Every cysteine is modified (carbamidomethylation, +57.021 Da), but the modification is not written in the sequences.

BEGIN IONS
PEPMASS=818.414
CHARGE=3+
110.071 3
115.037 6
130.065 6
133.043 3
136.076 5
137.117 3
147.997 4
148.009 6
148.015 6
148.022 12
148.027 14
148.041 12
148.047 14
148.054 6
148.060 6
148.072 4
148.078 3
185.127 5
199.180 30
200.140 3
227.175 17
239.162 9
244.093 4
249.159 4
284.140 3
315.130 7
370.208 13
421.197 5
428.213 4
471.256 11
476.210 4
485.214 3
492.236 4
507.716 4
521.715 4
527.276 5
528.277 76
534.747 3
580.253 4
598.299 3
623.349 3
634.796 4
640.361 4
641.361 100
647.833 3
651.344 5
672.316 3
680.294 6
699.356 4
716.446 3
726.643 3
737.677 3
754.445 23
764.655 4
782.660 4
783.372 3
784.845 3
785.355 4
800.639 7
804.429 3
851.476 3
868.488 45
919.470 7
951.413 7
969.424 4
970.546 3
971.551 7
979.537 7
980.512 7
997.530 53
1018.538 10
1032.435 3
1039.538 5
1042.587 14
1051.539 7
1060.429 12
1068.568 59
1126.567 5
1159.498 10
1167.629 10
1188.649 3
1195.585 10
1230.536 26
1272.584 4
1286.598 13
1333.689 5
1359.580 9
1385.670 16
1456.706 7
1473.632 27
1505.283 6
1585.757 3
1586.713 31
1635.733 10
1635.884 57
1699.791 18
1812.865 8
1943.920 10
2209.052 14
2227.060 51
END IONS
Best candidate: ILPWHAGTYSCVAENILGTGQR[Label:13C(6)15N(4)] 99%
Formula: C102[13C]6H167N27[15N]4O32S; Cleavages seen: 14 of 21; Source protein: B-cell receptor CD22 (CD22, P20273)
Ions assigned: 110.07: H immonium, 133.04: C(cam) immonium, 136.08: Y immonium, 185.13: y1, 199.18: a2, 227.18: b2, 244.09: EN internal, 284.14: PW internal, 315.13: AEN internal, 370.21: y3, 421.20: PWH internal, 428.21: AENI internal, 471.26: y4, 492.24: PWHA internal, 528.28: y5, 623.35: y6-H2O, 634.80: b11-H2O 2+, 641.36: y6, 754.45: y7, 868.49: y8, 980.51: y9-NH3, 997.53: y9, 1039.54: b9, 1051.54: y10-NH3, 1068.57: y10, 1126.57: b10, 1167.63: y11, 1286.60: b11, 1385.67: b12, 1456.71: b13, 1585.76: b14, 1699.79: b15, 1812.87: b16, 1943.92: y18, 2209.05: y20-H2O, 2227.06: y20

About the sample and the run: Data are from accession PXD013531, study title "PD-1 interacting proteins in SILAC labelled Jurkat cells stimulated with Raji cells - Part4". The sample is from Homo sapiens. Conditions of this sample: strain: Jurkat T cells with heavy-labelled Raji B cells; material: PD-1-OST affinity-purified complexes from cell lysate; extract: Strep-Tactin affinity purification. Cleaved with trypsin. Instrument = Orbitrap Fusion Lumos. These are deconvoluted peaks, so an ion of higher charge, the precursor included, can appear at its 1+ m/z.